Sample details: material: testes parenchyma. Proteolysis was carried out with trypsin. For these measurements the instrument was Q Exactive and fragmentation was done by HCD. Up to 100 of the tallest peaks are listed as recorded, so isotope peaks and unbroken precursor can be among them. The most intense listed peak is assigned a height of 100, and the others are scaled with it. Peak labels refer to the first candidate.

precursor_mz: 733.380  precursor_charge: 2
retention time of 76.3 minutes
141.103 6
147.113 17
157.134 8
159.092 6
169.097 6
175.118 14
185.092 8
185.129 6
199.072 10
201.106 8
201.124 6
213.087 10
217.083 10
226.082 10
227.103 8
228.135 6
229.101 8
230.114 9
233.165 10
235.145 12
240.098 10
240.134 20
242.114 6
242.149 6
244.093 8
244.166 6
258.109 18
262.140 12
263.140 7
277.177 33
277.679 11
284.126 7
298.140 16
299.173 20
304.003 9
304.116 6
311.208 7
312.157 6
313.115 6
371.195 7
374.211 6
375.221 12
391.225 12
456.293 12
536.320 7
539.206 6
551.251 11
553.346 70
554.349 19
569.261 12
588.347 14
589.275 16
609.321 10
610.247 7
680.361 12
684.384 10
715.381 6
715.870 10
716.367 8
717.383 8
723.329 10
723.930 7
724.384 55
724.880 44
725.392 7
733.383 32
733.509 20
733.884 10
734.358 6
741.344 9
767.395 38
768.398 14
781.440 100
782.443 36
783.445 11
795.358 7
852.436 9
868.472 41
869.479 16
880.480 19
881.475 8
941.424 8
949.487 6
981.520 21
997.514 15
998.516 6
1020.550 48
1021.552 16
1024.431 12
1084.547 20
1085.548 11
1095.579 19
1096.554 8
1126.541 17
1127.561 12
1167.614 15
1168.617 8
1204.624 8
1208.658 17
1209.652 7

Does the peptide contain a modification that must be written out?
None.

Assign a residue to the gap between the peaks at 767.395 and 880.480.
They sit 113.085 apart, and that matches leucine or isoleucine (L/I) (residue mass 113.084).

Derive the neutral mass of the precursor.
1464.745 Da, from (m/z − 1.00728) × 2.

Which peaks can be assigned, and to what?
- 147.11: y1+
- 262.14: y2+
- 375.22: y3+
- 609.32: y5+
- 680.36: y6+
- 767.40: y7+
- 880.48: y8+
- 981.52: y9+
- 1095.58: y10+
- 1208.66: y11+
- 258.11: b2+
- 371.20: b3+
- 1204.62: b11+
- 240.10: b2-H2O+
- 569.26: b5-NH3+
- 230.11: a2+
- 724.38: prec-H2O++
- 733.38: prec++
- 724.88: prec-H2O++ isotope
- 733.88: prec++ isotope
- 768.40: y7+ isotope
- 1209.65: y11+ isotope

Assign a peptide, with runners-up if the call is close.
QELNTLSASFLDK (prob. 99%)

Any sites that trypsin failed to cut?
No.

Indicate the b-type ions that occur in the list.
b2, b3 and b11.

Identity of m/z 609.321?
The peak at m/z 609.321 comes from y5+, that is, the last 5 residues (SFLDK), charge 1+.

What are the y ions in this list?
y1, y2, y3, y5, y6, y7, y8, y9, y10 and y11.